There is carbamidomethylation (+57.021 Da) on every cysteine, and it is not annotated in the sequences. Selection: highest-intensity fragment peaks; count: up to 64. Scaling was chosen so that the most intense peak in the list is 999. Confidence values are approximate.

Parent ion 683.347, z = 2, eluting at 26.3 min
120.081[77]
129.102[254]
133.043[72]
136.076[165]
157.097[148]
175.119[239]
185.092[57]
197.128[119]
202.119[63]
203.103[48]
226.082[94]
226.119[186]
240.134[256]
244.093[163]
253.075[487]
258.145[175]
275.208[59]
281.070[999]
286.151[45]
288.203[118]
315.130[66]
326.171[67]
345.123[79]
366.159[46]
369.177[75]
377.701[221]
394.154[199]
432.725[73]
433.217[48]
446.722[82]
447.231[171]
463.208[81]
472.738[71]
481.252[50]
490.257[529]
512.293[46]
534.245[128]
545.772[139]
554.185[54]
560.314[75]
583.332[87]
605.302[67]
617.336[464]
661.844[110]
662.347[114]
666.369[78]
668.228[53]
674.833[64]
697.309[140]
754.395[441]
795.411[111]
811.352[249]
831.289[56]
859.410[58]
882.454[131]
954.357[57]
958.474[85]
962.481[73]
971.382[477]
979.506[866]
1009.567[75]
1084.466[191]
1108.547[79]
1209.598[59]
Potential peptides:
1) [+43.0058]-LTEPQHGLGSQR, 99%
Modified residues: carbamylation on the N-terminus | Monoisotopic mass: 1364.6797 Da | Bond coverage: 9 of 11 | Taxon: Homo sapiens | Neutral mass: 1364.679 Da | Order taken from the database: G9-Q11
Explained peaks:
129.102	a1
157.097	b1
175.119	y1
226.119	int(PQ)
240.134	b2-H2O
258.145	b2
286.151	y2-NH3
369.177	b3-H2O
377.701	y7++
432.725	y8-H2O++
433.217	y8-NH3++
447.231	y4
481.252	y9-H2O++
490.257	y9++
545.772	y10-H2O++
560.314	y5
605.302	y11++
617.336	y6
674.833	parent-NH3++
754.395	y7
882.454	y8
958.474	b9-H2O
962.481	y9-NH3
979.506	y9
1108.547	y10
1209.598	y11

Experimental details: This one is from Homo sapiens. Recorded for this sample: clinical group: histologically normal; time: adult; material: natural killer cells; extract: basic reversed-phase peptide fractionation; method: basic reversed-phase fractionation, LTQ Orbitrap Elite; fraction: 23. The protein sample was treated with trypsin for digestion. Fragment ions were generated by HCD.